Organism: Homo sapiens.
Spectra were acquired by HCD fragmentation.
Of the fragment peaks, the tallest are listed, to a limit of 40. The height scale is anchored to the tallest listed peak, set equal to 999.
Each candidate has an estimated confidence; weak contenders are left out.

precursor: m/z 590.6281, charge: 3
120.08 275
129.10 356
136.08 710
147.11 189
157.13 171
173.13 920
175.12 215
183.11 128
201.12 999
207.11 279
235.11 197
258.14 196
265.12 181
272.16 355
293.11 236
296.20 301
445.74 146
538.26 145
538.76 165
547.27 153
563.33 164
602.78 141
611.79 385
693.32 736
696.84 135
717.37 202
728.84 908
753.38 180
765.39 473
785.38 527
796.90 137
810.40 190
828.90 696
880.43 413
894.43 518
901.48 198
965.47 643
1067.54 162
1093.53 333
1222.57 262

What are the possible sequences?
1. ISLAYEQAESDIM(ox)KR (0.99)

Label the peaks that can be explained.
175.12 y1 | 563.33 y4 | 765.39 y6 | 894.43 y7 | 965.47 y8 | 1093.53 y9 | 547.27 y9++ | 1222.57 y10 | 611.79 y10++ | 693.32 y11++ | 728.84 y12++ | 785.38 y13++ | 828.90 y14++ | 201.12 b2 | 901.48 y8-CH4SO | 538.26 y9-H2O++ | 538.76 y9-NH3++ | 602.78 y10-H2O++ | 696.84 y12-CH4SO++ | 753.38 y13-CH4SO++ | 796.90 y14-CH4SO++ | 183.11 b2-H2O | 296.20 b3-H2O | 173.13 a2 | 207.11 int AY-CO | 235.11 int AY | 265.12 int YE-CO | 272.16 int SLA | 293.11 int YE | 136.08 Y immonium